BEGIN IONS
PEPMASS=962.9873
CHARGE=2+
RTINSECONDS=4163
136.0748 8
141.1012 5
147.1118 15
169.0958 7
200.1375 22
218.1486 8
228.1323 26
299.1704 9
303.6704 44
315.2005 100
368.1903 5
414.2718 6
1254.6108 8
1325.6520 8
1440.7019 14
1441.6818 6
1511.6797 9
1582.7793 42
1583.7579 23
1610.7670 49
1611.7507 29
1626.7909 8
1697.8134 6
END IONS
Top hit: NLASVDAAVVNNSYAVPAK + a sodium ion in place of a proton (+21.982 Da) (site open)
Confidence in the match: low, 40%
Next best: -
Observed mass: 1923.960 Da
Peak labels:
147.1118  y1+
218.1486  y2+
315.2005  y3+
414.2718  y4+
1440.7019  y14+
1626.7909  y16+
228.1323  b2+
299.1704  b3+
1610.7670  b16+
368.1903  b4-H2O+
200.1375  a2+
1582.7793  a16+
141.1012  int. PA-CO
169.0958  int. PA
136.0748  imm(Y)

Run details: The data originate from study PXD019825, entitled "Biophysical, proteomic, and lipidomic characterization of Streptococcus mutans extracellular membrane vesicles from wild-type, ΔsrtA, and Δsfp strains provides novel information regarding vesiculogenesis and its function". The biological material was derived from Streptococcus mutans serotype C. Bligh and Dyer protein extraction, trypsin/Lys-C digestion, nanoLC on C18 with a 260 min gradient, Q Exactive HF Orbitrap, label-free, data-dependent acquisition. Conditions of this sample: material: cytoplasmic membrane; medium: Terleckyj defined medium; genotype: wild type. Peptides were produced with trypsin as the protease. Note that the instrument was Q Exactive HF.